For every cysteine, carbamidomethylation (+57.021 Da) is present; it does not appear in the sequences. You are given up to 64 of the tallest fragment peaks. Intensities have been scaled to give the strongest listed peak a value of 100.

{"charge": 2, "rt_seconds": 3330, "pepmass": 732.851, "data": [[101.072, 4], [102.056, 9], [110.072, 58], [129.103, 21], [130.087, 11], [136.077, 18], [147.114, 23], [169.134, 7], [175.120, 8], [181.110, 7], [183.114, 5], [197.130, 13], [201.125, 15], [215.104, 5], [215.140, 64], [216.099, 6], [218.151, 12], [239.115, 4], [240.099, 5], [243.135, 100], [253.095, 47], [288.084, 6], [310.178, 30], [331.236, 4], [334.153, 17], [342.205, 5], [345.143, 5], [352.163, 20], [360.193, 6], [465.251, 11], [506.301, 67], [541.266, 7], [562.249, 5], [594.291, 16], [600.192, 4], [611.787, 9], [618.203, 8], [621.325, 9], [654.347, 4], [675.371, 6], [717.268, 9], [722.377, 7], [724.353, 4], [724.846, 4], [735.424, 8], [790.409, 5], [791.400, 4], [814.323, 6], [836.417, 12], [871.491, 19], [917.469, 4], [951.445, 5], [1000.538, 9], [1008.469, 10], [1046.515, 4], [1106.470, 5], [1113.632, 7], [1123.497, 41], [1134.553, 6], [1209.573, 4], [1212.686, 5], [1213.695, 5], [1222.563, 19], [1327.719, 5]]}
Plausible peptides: {"IEVN(+0.98)GDNTDPVYK": "99%"}
Mods: deamidation on N4 | Formula: C63H97N15O25 | Calculated mass: 1463.6780 Da | Share of listed intensity explained: 58% | Bonds covered: 10 of 12 | Protein match: Glutathione peroxidase (GPX31, Q59WW7) | Location: 96-108 | Organism: Candida albicans
Fragment ions: 102.056: imm(E), 129.103: y1-H2O, 130.087: y1-NH3, 136.077: imm(Y), 147.114: y1, 169.134: int(PV-CO), 197.130: int(PV), 215.104: int(VN(+0.98)), 215.140: a2, 216.099: int(NT), 243.135: b2, 288.084: int(N(+0.98)GD), 310.178: y2, 342.205: b3, 360.193: int(PVY), 506.301: y4, 562.249: y10++, 611.787: y11++, 621.325: y5, 722.377: y6, 836.417: y7, 951.445: y8, 1008.469: y9, 1106.470: y10-NH3, 1123.497: y10, 1222.563: y11

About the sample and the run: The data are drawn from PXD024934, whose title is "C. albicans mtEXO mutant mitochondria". The sample was prepared from Candida albicans. Experimental condition: material: isolated mitochondria; extract: FASP trypsin digest. The digest was prepared with trypsin. Note that the data were acquired on LTQ Orbitrap Elite with HCD fragmentation.